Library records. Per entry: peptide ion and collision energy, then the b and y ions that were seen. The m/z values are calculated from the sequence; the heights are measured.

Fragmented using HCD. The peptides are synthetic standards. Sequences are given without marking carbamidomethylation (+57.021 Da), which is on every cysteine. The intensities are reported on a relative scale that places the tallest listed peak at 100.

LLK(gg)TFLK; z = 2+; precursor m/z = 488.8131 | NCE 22
147.113	15	y1
227.175	32	b2
260.197	6	y2
375.729	8	y5^2
407.265	5	y3
432.271	18	y6^2
469.313	16	b3
508.313	24	y4
570.361	2	b4
717.429	5	b5
750.451	100	y5
830.513	17	b6
863.535	20	y6

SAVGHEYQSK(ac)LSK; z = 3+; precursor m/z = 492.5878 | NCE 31
147.113	48	y1
159.076	53	b2
234.145	33	y2
258.145	13	b3
347.229	16	y3
517.334	13	y4
581.299	60	y9^2
604.366	35	y5
609.809	57	y10^2
659.344	100	y11^2
694.862	22	y12^2
732.425	12	y6
895.488	28	y7
1024.531	39	y8

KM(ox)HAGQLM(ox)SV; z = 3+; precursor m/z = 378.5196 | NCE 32
118.086	63	y1
205.118	55	y2
271.131	17	b5^2
335.160	100	b6^2
391.703	86	b7^2
413.197	17	b3
465.220	9	b8^2
484.234	7	b4
541.255	16	b5
669.314	59	b6
782.398	13	b7

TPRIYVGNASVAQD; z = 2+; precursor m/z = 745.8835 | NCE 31
134.045	10	y1
199.108	8	b2
262.103	77	y2
333.140	52	y3
355.209	10	b3
451.248	12	b8^2
468.293	10	b4
486.767	48	b9^2
530.283	27	b10^2
615.336	10	b12^2
631.356	15	b5
730.425	58	b6
787.446	12	b7
901.489	35	b8
972.526	40	b9
1059.558	77	b10
1158.627	100	b11
1229.664	92	b12

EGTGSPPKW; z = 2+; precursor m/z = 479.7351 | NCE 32
187.071	5	b2
205.097	9	y1
264.152	5	y4^2
288.119	2	b3
333.192	9	y2
430.245	20	y3
527.298	100	y4
614.330	9	y5
671.351	9	y6
754.373	1	b8
772.399	4	y7
829.420	2	y8